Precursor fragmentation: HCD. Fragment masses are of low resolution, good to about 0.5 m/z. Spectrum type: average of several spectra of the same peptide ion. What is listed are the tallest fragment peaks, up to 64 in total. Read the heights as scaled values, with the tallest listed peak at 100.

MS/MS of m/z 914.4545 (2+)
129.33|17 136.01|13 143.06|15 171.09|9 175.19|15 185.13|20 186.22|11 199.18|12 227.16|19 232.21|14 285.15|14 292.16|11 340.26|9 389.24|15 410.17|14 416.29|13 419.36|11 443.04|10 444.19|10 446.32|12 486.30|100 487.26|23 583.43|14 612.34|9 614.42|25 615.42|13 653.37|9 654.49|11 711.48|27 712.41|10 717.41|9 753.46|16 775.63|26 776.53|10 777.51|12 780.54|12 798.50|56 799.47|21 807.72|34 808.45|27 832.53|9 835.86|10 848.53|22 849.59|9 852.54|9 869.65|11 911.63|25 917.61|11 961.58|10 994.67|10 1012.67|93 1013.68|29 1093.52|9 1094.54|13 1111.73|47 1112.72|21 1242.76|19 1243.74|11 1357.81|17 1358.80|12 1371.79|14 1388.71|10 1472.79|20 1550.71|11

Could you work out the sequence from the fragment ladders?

The precursor, m/z 914.4545 with charge state 2+, has neutral mass 1826.894 Da.

In the y series, reading runs from the C-terminus and begins at water plus a proton (19.018):
y1 175.19: +156.17 = R
y2 232.21: +57.02 = G
y4 446.32: +214.11 = perhaps D + V, or L/I + T (order unknown)
y5 583.43: +137.11 = H
y6 654.49: +71.06 = A
y7 711.48: +56.99 = G
y8 798.50: +87.02 = S
y9 911.63: +113.13 = L/I
y10 1012.67: +101.04 = T
y11 1111.73: +99.06 = V
y12 1242.76: +131.03 = M
y13 1357.81: +115.05 = D
y14 1472.79: +114.98 = D
Gap between the last y ion and the whole peptide (MH+): 355.11 = a gap, left open

b ladder from the N-terminus, baseline proton = 1.007:
b2 171.09: +170.08 = perhaps A + V, or G + L/I (order unknown)
b3 285.15: +114.06 = N
b? 717.41: +432.26 = a gap, left open
b? 917.61: +200.20 = perhaps A + E, or C + P, or L/I + S, or T + V (order unknown)

Joining the ladders at b 285.15 and y 1472.79: 70.97 = A

From these steps alone: <gap 170.08>NADDMVTLSGAH<gap 214.11>GR. I and L are not distinguished.

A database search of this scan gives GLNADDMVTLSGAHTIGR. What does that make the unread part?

Gap 170.08 -> GL (170.106)
Gap 214.11 -> TI (214.132)
Total: 1826.894 Da calculated, 1826.894 Da from the precursor.

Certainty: 99%
Interpreted peaks: 171.09 b2; 175.19 y1; 232.21 y2; 285.15 b3; 446.32 y4; 583.43 y5; 654.49 y6; 711.48 y7; 712.41 y7+i; 717.41 b7; 780.54 y8-18; 798.50 y8; 911.63 y9; 917.61 b9; 994.67 y10-18; 1012.67 y10; 1013.68 y10+i; 1111.73 y11; 1112.72 y11+i; 1242.76 y12; 1243.74 y12+i; 1357.81 y13; 1358.80 y13+i; 1472.79 y14